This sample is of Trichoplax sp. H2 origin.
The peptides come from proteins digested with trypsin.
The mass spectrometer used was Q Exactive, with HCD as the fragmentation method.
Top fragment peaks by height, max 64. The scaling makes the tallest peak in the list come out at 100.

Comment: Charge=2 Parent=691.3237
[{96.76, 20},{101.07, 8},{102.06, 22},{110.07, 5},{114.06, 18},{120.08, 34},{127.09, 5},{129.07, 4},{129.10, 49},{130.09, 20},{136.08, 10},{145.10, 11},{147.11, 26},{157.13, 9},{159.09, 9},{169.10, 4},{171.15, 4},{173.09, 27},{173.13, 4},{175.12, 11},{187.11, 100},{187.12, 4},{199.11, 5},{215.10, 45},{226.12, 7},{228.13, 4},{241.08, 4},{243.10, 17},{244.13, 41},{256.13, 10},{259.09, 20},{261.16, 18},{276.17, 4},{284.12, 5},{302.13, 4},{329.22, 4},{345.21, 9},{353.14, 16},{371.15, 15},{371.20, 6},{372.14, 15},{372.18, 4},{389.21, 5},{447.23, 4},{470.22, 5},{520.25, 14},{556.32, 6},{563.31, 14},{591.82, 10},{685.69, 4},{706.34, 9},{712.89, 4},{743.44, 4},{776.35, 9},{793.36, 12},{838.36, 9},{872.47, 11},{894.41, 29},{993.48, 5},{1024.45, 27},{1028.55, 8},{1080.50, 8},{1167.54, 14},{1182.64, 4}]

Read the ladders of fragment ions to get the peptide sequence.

The precursor, m/z 691.3237 with charge state 2+, has neutral mass 1380.633 Da.

The y series is read from the C-terminus and starts from water plus a proton (19.018):
y1 147.11: +128.09 = K
y2 261.16: +114.05 = N
y3 389.21: +128.05 = Q
y4 520.25: +131.04 = M
y5 706.34: +186.09 = W
y6 793.36: +87.02 = S
y7 894.41: +101.05 = T
y8 993.48: +99.07 = V
y9 1080.50: +87.02 = S
y10 1167.54: +87.04 = S
From the final y ion to the whole peptide (MH+): 214.10 = possibly D + V (order not shown)

Stepping through the b ions from the N-terminus, beginning from a proton (1.007):
b2 215.10: +214.09 = possibly D + V (order not shown)
b3 302.13: +87.03 = S

These steps get as far as [214.09]SSVTSWMQNK, leaving the gaps open.

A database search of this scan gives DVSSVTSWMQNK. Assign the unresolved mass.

The gap of 214.09 is DV, calculated 214.095.
Its calculated mass is 1380.634 Da, and the precursor gives 1380.633.

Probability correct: 99%
Peak annotations: 187.11: a2, 129.10: y1-H2O, 215.10: b2, 244.13: y2-NH3, 894.41: y7, 147.11: y1, 130.09: y1-NH3, 261.16: y2, 371.15: b4-H2O, 1167.54: y10, 520.25: y4, 793.36: y6, 159.09: immonium W, 706.34: y5, 101.07: immonium Q, 1080.50: y9, 993.48: y8, 389.21: y3, 284.12: b3-H2O, 470.22: b5-H2O, 302.13: b3, 372.18: y3-NH3